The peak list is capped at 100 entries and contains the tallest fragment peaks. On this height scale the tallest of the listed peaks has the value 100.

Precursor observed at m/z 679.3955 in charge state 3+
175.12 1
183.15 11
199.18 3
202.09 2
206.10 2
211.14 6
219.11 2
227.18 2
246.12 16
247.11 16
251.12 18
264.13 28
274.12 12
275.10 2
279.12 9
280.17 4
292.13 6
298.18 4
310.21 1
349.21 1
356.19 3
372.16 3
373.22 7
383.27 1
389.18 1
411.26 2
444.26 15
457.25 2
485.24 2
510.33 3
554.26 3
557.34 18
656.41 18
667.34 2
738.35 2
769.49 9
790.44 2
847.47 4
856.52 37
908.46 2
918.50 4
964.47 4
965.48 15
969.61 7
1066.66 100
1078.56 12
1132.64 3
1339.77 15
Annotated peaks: 175.12 = y1, 373.22 = y3, 444.26 = y4, 356.19 = y3-NH3
Peptide call: TIPSTQVRVILGRGGGATPR
How sure: 60%
Competing matches: none close
Precursor neutral mass: 2035.165 Da

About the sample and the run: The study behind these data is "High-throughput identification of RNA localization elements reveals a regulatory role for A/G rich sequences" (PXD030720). The sample under study is from Mus musculus. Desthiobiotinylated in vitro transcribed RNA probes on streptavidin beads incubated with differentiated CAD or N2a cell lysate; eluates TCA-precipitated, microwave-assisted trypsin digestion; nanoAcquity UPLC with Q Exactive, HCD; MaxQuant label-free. Recorded for this sample: material: RNA pull-down eluate from differentiated neuronal cell lysate; extract: desthiobiotinylated RNA affinity purification. Digested with trypsin. The data come from Q Exactive HF. The peak lists were processed by MaxQuant, which moves fragments of known charge to their 1+ m/z.